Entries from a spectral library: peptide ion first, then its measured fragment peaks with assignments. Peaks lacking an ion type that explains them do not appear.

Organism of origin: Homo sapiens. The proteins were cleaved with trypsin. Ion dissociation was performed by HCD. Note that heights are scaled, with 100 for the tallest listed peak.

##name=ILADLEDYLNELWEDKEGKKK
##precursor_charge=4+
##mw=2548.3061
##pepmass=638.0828
(199.180,100) <a2>
(136.076,66) <imm(Y)>
(752.390,45) <y12^2>
(227.175,40) <b2>
(129.102,40) <y1-H2O>
(947.980,32) <y15^2>
(357.176,28) <int(LNE)>
(808.934,26) <y13^2>
(300.154,26) <int(LAD)>
(201.123,24) <int(DL-CO)>
(961.528,24) <y8>
(770.391,24) <b7>
(1012.498,24) <y16^2>
(717.463,23) <y6>
(939.466,22) <y15-NH3^2>
(630.849,20) <y10^2>
(890.465,20) <y14^2>
(413.239,19) <b4>
(832.482,18) <y7>
(460.322,17) <y4>
(743.884,17) <y12-NH3^2>
(244.092,16) <int(NE)>
(243.133,15) <int(LE)>
(574.308,14) <y9^2>
(215.139,14) <int(LE-CO)>
(275.207,14) <y2>
(358.163,13) <int(DLE)>
(229.118,13) <int(DL)>
(159.092,12) <imm(W)>
(228.134,12) <int(LN)>
(1003.996,11) <y16-NH3^2>
(686.370,11) <y11-H2O^2>
(743.389,11) <y12-H2O^2>
(251.102,11) <int(DY-CO)>
(589.370,11) <y5>
(147.113,11) <y1>
(130.086,10) <y1-NH3>
(655.360,10) <b6>
(1069.555,10) <y17^2 iso1>
(340.149,9) <int(DLE-H2O)>
(695.367,9) <y11^2>
(279.096,9) <int(DY)>
(1260.688,8) <y10>
(938.981,5) <y15-H2O^2>
(571.356,5) <y5-H2O>
(385.244,5) <a4>
(226.082,5) <int(NE-H2O)>
(1069.049,5) <y17^2>
(933.464,5) <b8>
(216.098,4) <int(NE-CO)>
(159.077,4) <int(AD-CO)>
(187.071,4) <int(AD)>
(392.181,4) <int(DYL)>
(526.321,4) <b5>
(395.229,4) <b4-H2O>
$$$$
Reliability: secure, 99%

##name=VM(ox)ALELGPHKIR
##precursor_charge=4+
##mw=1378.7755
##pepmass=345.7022
(354.219,100) <y6^2>
(318.148,89) <b3>
(247.111,56) <b2>
(277.182,55) <y4^2>
(410.762,52) <y7^2>
(466.277,48) <y8-H2O^2>
(325.709,45) <y5^2>
(416.298,43) <y3>
(102.055,36) <imm(E)>
(553.358,31) <y4>
(175.119,26) <y1>
(110.072,19) <imm(H)>
(431.232,19) <b4>
(288.203,17) <y2>
(127.087,14) <int(GP-CO)>
(403.238,13) <a4>
(707.430,12) <y6>
(235.119,8) <int(PH)>
(560.275,7) <b5>
(650.409,7) <y5>
(155.081,7) <int(GP)>
(254.150,6) <b3-CH4SO>
(266.162,6) <int(HK)>
(219.081,6) <int(M(ox)A)>
(292.141,5) <int(GPH)>
(332.164,4) <int(M(ox)AL)>
(183.113,4) <b2-CH4SO>
(475.284,4) <y8^2>
(207.125,4) <int(PH-CO)>
(399.272,4) <y3-NH3>
(215.139,3) <int(LE-CO)>
(191.085,3) <int(M(ox)A-CO)>
(274.177,3) <y7^3>
(300.138,2) <b3-H2O>
(112.088,2) <imm(R-NH3)>
(236.482,2) <y6^3>
(243.134,2) <int(LE)>
(143.119,2) <int(LG-CO)>
(536.333,2) <y4-NH3>
(532.279,2) <a5>
(496.276,2) <b5-CH4SO>
(171.113,1) <int(LG)>
(317.197,1) <y5-NH3^2>
$$$$
Reliability: secure, 99%

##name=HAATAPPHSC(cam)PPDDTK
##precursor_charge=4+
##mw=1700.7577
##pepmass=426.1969
(363.178,100) <b4-H2O>
(248.161,93) <y2>
(625.777,80) <y11^2>
(515.730,68) <b10^2>
(381.188,64) <b4>
(452.226,64) <b5>
(209.103,63) <b2>
(575.265,62) <y5>
(129.102,53) <y1-H2O>
(577.250,38) <y10^2>
(672.320,36) <y6>
(478.216,34) <y4>
(506.724,33) <b10-H2O^2>
(147.113,31) <y1>
(434.211,30) <b5-H2O>
(280.141,27) <b3>
(528.729,24) <y9^2>
(919.386,22) <y8>
(579.236,20) <int(PPHSC(cam))>
(435.714,19) <b9^2>
(262.130,18) <b3-H2O>
(336.664,17) <y6^2>
(392.197,17) <b8^2>
(130.086,17) <y1-NH3>
(568.248,15) <y10-H2O^2>
(230.150,14) <y2-H2O>
(181.108,13) <a2>
(328.112,12) <int(PDD)>
$$$$
Reliability: secure, 99%